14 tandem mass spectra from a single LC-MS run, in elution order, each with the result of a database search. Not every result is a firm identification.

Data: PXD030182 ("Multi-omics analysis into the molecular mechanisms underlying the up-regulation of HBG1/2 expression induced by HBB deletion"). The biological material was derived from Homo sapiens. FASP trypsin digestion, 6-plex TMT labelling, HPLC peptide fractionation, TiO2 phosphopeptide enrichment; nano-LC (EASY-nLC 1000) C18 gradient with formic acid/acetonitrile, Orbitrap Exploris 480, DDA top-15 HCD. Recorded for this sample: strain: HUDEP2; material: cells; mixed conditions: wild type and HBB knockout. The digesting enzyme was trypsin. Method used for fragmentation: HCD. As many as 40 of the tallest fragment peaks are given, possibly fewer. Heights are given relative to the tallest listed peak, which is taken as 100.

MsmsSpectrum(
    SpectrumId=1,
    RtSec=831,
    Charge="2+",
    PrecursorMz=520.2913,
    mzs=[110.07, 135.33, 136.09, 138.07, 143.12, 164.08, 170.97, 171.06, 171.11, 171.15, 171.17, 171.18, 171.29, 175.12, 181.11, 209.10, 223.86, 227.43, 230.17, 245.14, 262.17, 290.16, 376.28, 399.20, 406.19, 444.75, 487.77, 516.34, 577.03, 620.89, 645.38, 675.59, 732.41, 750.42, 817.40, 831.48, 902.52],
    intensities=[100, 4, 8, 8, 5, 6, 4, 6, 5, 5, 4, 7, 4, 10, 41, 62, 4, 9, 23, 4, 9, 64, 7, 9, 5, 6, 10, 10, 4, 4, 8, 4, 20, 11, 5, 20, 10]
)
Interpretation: no confident match

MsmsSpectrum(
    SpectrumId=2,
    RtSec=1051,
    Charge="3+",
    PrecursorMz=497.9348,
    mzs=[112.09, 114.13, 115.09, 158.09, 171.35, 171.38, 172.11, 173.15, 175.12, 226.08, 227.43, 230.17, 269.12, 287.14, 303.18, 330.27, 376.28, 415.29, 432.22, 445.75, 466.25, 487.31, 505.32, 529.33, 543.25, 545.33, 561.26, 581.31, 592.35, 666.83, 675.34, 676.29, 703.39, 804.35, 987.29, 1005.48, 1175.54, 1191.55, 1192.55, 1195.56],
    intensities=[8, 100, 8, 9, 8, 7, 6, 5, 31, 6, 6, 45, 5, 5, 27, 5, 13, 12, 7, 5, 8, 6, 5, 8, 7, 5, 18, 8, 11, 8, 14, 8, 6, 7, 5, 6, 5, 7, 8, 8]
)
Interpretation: no peptide assigned

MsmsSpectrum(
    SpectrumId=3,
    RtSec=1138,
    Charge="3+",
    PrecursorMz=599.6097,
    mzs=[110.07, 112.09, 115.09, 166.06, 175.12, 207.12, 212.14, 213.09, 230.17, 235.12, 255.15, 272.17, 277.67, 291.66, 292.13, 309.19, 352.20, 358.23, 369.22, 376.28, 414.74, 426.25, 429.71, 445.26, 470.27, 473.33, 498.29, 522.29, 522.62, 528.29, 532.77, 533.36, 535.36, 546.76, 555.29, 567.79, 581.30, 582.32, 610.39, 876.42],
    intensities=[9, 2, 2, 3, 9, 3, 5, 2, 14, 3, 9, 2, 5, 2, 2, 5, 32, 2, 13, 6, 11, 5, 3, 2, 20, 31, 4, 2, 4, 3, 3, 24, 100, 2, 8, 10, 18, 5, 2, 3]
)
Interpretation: no confident match

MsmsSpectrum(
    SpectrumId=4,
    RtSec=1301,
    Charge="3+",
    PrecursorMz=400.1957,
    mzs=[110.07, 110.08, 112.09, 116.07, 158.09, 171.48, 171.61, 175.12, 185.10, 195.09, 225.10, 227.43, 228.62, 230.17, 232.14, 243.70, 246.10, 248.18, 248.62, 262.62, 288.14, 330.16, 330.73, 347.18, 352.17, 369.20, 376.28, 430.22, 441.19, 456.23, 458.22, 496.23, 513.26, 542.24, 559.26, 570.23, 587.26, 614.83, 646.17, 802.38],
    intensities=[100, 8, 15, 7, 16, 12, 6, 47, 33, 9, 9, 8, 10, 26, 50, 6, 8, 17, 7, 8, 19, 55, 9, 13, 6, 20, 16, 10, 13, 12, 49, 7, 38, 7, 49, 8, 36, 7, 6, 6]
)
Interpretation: no peptide assigned

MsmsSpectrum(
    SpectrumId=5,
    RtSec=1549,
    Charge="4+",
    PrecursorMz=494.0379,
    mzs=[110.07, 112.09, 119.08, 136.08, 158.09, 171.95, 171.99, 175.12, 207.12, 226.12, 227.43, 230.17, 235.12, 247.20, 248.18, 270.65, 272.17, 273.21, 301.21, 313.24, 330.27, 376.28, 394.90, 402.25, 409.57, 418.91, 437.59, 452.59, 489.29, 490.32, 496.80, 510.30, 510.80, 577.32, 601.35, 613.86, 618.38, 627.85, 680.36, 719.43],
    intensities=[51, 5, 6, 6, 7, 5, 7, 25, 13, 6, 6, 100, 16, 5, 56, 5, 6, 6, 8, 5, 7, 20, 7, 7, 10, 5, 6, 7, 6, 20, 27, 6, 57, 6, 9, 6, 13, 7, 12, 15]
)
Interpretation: [+229.1629]-ATSC[+71.0371]K[+229.1629]PHTQNK[+229.1629]
Reliability: 90%
Alternatives: n/a
Ion assignments: 110.07 = imm. H | 230.17 = intact tag | 273.21 = a1 | 301.21 = b1 | 376.28 = y1 | 402.25 = b2 | 418.91 = b7+++ | 452.59 = b8+++ | 489.29 = b3 | 490.32 = y2 | 510.80 = b5++ | 601.35 = y3-NH3 | 618.38 = y3 | 627.85 = b7++ | 719.43 = y4

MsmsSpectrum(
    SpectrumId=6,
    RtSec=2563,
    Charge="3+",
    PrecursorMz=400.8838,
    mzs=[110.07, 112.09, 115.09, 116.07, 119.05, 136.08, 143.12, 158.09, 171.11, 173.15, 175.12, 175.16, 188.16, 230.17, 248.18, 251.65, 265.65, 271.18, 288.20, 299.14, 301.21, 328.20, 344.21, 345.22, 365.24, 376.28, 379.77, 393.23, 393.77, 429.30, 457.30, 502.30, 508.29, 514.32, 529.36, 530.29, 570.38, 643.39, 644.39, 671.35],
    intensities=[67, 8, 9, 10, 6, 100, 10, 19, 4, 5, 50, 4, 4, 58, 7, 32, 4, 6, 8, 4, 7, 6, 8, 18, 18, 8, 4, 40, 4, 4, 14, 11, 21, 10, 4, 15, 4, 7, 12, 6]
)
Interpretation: [TMT6plex]-YHYYGIR
Reliability: 45%
Alternatives: [TMT6plex]-YHYYGLR (confidence 45%)
The I/L forms fit the peaks equally well.
Ion assignments under the best match: 110.07 = imm. H | 112.09 = imm. R-NH3 | 136.08 = imm. Y | 143.12 = int(GI-CO) | 158.09 = y1-NH3 | 171.11 = int(GI) | 175.12 = y1 | 230.17 = intact tag | 265.65 = b2++ | 271.18 = y2-NH3 | 288.20 = y2 | 328.20 = y3-NH3 | 345.22 = y3 | 365.24 = a1 | 393.23 = b1 | 502.30 = a2 | 508.29 = y4 | 530.29 = b2 | 671.35 = y5

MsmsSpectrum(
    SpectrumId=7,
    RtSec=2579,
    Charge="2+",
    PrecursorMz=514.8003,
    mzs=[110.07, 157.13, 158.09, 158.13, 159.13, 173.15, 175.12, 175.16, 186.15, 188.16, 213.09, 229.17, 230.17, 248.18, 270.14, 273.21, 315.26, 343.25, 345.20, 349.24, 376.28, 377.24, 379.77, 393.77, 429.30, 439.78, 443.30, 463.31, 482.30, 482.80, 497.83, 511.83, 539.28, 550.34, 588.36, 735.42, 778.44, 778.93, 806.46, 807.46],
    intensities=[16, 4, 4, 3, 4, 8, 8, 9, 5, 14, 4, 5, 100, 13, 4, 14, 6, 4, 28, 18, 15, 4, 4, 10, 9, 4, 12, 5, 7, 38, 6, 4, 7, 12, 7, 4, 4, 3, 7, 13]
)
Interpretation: not identified

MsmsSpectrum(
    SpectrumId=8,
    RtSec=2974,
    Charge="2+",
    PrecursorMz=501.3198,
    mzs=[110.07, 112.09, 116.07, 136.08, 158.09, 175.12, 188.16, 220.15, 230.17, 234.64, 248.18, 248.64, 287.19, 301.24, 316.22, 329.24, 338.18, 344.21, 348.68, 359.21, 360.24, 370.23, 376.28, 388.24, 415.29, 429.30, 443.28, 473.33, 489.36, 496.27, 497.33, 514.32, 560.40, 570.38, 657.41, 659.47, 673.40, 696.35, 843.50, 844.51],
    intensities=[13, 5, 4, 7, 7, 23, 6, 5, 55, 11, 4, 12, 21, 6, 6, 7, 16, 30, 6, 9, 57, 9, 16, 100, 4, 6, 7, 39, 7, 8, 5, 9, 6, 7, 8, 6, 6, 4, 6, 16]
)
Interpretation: [TMT6plex]-VLQSVAR
Reliability: 45%
Alternatives: n/a
Ion assignments: 112.09 = imm. R-NH3 | 158.09 = y1-NH3 | 175.12 = y1 | 230.17 = intact tag | 301.24 = a1 | 329.24 = b1 | 570.38 = b3 | 657.41 = b4 | 673.40 = y6

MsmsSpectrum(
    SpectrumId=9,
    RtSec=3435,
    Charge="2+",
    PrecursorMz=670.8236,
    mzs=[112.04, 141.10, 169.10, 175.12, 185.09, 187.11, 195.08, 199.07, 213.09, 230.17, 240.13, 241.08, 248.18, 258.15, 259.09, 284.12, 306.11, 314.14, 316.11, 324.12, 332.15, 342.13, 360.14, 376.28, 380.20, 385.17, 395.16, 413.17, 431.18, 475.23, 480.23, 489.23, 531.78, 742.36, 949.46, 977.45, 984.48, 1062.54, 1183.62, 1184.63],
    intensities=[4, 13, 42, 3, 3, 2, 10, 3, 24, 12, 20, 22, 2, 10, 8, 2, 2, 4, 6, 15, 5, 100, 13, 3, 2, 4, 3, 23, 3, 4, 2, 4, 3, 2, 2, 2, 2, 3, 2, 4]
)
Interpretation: no peptide assigned

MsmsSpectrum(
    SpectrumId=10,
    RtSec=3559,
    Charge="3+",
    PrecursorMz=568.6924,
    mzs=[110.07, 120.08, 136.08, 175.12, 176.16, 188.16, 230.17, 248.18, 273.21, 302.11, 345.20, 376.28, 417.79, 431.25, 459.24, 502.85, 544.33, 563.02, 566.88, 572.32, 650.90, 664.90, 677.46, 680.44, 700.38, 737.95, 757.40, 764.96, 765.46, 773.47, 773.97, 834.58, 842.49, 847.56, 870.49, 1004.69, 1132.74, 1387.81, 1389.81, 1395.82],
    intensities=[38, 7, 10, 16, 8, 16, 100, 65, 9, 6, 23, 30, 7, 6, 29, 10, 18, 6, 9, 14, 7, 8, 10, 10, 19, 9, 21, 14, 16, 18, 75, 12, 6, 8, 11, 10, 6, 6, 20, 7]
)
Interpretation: unassigned

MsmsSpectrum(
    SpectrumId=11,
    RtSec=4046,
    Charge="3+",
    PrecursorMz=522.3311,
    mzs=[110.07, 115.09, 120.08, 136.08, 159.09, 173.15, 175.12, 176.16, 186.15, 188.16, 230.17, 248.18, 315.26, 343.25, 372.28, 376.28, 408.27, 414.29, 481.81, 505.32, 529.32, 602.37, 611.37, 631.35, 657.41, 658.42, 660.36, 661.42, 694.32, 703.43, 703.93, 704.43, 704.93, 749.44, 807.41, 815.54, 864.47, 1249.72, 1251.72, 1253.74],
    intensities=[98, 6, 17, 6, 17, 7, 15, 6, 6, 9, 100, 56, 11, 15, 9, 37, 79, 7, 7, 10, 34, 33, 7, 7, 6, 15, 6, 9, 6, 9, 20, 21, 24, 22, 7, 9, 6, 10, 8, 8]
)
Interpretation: no reliable match

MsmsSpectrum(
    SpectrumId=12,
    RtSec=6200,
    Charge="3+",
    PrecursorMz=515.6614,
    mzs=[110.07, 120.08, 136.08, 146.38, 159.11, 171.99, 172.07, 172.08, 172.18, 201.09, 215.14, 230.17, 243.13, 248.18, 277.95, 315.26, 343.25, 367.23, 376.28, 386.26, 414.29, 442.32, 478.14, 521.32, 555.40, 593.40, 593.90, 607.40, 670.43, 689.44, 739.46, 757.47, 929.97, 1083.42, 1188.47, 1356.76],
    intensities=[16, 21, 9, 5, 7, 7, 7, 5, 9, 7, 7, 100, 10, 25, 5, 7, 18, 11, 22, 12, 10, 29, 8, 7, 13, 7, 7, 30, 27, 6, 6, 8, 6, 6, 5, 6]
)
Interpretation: [TMT6plex]-LVLDSVK[TMT6plex]LEA
Reliability: 95%
Alternatives: n/a
Mods: a TMT 6/10/11-plex tag on the N-terminus and a TMT 6/10/11-plex tag on K7
Precursor error: +2.1 ppm
Ion assignments: 201.09 = y2-H2O | 230.17 = intact tag | 315.26 = a1 | 343.25 = b1 | 442.32 = b2 | 555.40 = b3 | 607.40 = b7++ | 670.43 = b4 | 689.44 = y4 | 739.46 = b5-H2O | 757.47 = b5

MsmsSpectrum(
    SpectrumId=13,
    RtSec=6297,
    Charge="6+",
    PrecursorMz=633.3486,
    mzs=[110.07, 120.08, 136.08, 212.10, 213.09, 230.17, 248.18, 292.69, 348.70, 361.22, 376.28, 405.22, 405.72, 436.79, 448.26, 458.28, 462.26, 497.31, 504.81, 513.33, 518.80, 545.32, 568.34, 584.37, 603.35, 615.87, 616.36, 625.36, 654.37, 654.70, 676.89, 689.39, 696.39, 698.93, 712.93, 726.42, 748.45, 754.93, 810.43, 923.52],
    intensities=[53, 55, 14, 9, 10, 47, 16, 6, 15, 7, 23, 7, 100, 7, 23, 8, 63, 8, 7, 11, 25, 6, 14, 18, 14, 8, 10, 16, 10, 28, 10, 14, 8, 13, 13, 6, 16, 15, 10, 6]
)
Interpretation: unknown

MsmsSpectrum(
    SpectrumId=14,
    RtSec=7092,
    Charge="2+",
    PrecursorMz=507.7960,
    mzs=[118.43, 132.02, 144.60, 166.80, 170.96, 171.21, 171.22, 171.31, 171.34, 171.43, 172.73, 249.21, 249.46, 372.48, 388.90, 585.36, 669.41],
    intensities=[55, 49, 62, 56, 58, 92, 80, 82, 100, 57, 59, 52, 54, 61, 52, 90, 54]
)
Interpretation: none found